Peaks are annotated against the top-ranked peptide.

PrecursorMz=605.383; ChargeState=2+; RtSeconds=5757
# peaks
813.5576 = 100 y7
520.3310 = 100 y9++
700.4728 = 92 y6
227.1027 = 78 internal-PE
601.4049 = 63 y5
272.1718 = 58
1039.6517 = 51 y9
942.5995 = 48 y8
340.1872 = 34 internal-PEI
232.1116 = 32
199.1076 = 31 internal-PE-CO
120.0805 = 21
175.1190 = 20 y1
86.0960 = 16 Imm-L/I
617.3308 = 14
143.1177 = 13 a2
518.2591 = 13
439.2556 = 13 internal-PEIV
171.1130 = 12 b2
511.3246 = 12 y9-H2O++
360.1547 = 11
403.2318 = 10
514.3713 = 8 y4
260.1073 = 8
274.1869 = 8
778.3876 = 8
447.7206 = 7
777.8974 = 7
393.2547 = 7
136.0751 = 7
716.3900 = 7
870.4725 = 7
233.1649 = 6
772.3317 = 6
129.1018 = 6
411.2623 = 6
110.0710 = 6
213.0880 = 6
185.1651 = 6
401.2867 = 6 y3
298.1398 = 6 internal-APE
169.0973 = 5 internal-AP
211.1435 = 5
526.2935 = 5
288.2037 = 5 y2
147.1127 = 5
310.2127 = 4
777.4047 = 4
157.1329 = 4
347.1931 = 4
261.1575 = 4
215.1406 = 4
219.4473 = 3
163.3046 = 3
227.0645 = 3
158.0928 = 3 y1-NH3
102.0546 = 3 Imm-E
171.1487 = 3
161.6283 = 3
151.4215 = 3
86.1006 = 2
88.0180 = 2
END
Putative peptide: VAPEIVSLLIR
Est. probability: 0.99
Competing matches: nothing close
Modified residues: none; Calculated monoisotopic mass: 1208.7493 Da; Share of listed intensity explained: 69%; Observed mass: 1208.751 Da; Order not fixed by the main ion series: V1-A2

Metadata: Sample origin: Toxoplasma gondii ME49. Recorded for this sample: strain: ME49; extract: in-gel tryptic digest. Digestion enzyme: trypsin. Spectra from Orbitrap Eclipse.